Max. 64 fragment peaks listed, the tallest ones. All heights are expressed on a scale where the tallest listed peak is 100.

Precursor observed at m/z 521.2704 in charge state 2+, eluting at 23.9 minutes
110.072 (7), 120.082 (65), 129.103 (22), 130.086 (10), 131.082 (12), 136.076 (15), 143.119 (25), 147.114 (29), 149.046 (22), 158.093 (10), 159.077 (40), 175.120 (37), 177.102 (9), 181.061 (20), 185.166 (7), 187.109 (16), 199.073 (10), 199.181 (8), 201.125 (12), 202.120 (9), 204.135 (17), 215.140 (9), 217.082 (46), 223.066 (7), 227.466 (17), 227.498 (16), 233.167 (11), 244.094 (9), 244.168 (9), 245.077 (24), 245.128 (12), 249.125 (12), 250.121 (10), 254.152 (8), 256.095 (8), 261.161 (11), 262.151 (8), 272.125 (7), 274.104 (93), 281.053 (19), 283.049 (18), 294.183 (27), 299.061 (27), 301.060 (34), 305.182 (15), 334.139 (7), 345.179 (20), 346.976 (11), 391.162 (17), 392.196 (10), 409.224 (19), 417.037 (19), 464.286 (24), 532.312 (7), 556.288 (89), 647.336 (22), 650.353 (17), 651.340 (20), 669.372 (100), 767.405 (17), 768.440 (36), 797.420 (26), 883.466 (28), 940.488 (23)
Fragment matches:
175.120	y1+ +R
262.151	y2+ +S
409.224	y3+ +F
556.288	y4+ +F
669.372	y5+ +L
768.440	y6+ +V
883.466	y7+ +D
940.488	y8+ +G
159.077	b2+ +TG
274.104	b3+ +D
158.093	y1-NH3+
392.196	y3-NH3+
256.095	b3-H2O+
131.082	a2+
261.161	internal LF
272.125	internal GDV
120.082	imm. F
Assignment: TGDVLFFSR, probability 0.99
Mods: none; Calculated mass: 1040.5291 Da; Error: -2.7 ppm; Share of listed intensity explained: 44%; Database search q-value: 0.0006; Stretches of unproven order: none

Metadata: Protease: trypsin. Measured on Q Exactive HF (HCD).